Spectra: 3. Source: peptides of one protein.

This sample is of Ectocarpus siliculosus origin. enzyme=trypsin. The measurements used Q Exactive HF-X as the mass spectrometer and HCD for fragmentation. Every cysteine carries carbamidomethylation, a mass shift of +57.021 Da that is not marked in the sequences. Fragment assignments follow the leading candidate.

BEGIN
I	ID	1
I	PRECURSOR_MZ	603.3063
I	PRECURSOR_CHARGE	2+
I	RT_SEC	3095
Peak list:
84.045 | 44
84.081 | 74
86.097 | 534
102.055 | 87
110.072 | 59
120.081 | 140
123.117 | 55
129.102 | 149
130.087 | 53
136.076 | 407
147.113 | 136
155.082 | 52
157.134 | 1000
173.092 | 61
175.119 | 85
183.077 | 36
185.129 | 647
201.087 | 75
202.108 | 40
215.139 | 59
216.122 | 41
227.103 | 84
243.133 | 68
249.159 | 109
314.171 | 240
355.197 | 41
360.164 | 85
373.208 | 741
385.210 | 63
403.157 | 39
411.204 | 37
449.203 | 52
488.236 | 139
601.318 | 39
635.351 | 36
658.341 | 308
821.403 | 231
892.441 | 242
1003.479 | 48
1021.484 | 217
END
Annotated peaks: 147.113 y1 +K; 373.208 y3 +PE; 488.236 y4 +D; 601.318 y5 +L; 658.341 y6 +G; 821.403 y7 +Y; 411.204 y7^2; 892.441 y8 +A; 1021.484 y9 +E; 185.129 b2 +AL; 314.171 b3 +E; 385.210 b4 +A; 129.102 y1-18; 130.087 y1-17; 355.197 y3-18; 1003.479 y9-18; 157.134 a2; 173.092 internal EA-28; 183.077 internal EA-18; 201.087 internal EA; 215.139 internal LE-28; 227.103 internal PE; 243.133 internal LE; 449.203 internal YGLD; 84.045 immonium E-18; 84.081 immonium K-17; 86.097 immonium L/I; 102.055 immonium E; 136.076 immonium Y
Best hit: ALEAYGLDPEK
Estimated confidence: secure

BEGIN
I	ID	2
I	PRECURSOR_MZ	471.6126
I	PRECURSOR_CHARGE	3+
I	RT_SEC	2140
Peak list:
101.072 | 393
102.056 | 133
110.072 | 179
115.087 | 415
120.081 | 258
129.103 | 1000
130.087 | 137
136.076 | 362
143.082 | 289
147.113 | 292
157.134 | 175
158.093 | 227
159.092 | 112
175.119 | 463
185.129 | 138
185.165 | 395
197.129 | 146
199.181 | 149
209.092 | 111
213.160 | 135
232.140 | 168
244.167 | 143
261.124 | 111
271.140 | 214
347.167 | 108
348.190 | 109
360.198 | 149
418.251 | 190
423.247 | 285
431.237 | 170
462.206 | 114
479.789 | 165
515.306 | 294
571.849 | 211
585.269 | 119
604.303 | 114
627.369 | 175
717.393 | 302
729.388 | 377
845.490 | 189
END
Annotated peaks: 147.113 y1 +K; 348.190 y4 +GSG; 604.303 y6 +QQ; 717.393 y7 +I; 845.490 y8 +K; 423.247 y8^2; 479.789 y9^2 +I; 515.306 y10^2 +A; 571.849 y11^2 +L; 143.082 b2 +AA; 271.140 b3 +Q; 129.103 y1-18; 130.087 y1-17; 627.369 y12-17^2; 115.087 a2; 101.072 immonium Q
Best hit: AAQLAIKIQQGSGK
Estimated confidence: secure

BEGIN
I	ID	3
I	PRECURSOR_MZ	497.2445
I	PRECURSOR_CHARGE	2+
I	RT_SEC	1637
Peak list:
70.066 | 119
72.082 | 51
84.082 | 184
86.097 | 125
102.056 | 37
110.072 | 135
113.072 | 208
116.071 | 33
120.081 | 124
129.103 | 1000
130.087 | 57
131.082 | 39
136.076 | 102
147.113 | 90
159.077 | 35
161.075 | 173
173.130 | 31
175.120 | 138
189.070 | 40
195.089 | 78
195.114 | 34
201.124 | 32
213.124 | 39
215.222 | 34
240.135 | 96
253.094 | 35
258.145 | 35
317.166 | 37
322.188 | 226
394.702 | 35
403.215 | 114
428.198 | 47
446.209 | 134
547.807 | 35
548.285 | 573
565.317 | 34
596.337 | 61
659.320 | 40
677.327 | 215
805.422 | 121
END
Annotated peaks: 175.120 y1 +R; 322.188 y2 +F; 548.285 y4 +PE; 677.327 y5 +E; 805.422 y6 +K; 403.215 y6^2; 189.070 b2 +GM; 317.166 b3 +K; 446.209 b4 +E; 659.320 y5-18; 394.702 y6-17^2; 428.198 b4-18; 161.075 a2; 240.135 internal KE-18; 258.145 internal KE; 70.066 immonium P; 84.082 immonium K-17; 102.056 immonium E; 120.081 immonium F
Best hit: GMKEPEFR
Estimated confidence: secure

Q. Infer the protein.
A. Serine hydroxymethyltransferase (SHMT2, D8LFD6).

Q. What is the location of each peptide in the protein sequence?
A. ALEAYGLDPEK (90-100), GMKEPEFR (396-403), AAQLAIKIQQGSGK (412-425).

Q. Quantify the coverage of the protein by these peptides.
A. Covered: 33 of 471 residues = 7%.